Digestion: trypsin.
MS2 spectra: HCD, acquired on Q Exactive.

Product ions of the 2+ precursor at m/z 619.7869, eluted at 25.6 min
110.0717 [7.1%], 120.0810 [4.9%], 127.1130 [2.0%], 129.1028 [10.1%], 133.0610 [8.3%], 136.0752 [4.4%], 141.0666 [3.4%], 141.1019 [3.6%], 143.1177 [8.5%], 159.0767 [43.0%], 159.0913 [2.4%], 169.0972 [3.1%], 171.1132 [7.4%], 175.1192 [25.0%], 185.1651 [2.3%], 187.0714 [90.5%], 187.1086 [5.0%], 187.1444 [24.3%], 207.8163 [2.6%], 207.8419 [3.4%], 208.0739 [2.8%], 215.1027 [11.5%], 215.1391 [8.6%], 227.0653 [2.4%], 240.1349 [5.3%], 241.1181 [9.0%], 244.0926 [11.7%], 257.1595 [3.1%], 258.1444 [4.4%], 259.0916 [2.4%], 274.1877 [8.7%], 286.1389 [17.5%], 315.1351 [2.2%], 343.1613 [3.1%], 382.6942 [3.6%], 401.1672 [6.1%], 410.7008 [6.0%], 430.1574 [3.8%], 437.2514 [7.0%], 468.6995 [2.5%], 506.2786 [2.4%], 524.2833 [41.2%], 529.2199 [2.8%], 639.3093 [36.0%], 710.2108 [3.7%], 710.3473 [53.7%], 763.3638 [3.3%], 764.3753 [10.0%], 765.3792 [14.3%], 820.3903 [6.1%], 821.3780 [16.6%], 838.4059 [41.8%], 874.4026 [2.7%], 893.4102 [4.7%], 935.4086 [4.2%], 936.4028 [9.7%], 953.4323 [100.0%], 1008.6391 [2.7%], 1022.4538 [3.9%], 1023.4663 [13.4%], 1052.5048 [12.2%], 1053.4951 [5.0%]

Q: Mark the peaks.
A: 175.1192 = y1, 274.1877 = y2, 437.2514 = y3, 524.2833 = y4, 639.3093 = y5, 710.3473 = y6, 838.4059 = y7, 953.4323 = y8, 1052.5048 = y9, 187.0714 = b2, 286.1389 = b3, 401.1672 = b4, 257.1595 = y2-NH3, 820.3903 = y7-H2O, 821.3780 = y7-NH3, 410.7008 = y7-H2O^2, 936.4028 = y8-NH3, 159.0767 = a2, 258.1444 = a3, 143.1177 = internal-AV-CO, 171.1132 = internal-AV, 187.1086 = internal-VD-CO, 215.1027 = internal-VD, 244.0926 = internal-DQ, 343.1613 = internal-VDQ, 430.1574 = internal-DQAD, 136.0752 = Y immonium

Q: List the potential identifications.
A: DAVDQADSYVR [99%]

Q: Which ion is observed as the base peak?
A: mz=953.4323; ion=y8; description=the last 8 residues (DQADSYVR), charge 1+

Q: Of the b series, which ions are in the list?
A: b2, b3 and b4.